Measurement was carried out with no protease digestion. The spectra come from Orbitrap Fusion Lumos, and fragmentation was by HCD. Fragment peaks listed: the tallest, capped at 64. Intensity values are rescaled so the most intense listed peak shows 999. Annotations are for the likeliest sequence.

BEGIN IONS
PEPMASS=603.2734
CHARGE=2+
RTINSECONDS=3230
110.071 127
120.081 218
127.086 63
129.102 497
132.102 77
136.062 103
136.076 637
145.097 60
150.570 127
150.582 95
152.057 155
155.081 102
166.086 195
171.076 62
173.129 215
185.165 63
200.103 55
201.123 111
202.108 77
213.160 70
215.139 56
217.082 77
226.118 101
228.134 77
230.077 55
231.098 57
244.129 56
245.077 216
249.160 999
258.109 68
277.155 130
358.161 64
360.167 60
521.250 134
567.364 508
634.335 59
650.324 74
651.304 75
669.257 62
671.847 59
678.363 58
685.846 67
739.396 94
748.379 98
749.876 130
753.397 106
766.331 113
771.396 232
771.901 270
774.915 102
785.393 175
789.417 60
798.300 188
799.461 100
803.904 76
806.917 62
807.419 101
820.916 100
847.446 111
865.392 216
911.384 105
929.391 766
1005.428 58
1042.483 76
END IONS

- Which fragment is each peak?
  132.102 y1 +I, 651.304 y5, 766.331 y6 +D, 929.391 y7 +Y, 1042.483 y8 +I, 277.155 b2 +YI, 865.392 y7-64, 911.384 y7-18, 249.160 a2, 136.076 Imm-Y

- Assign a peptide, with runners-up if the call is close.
  YIYDKDM[Oxidation]EI
Estimated confidence: 99%

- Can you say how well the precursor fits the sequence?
  The deviation from the calculated m/z of 603.2734 is 0.0 ppm.

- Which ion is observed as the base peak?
  Ion a2 is the peak at m/z 249.160: the first 2 residues (YI), charge 1+, minus CO.

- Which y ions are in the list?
  y1, y5, y6, y7 and y8.

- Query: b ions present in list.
  b2.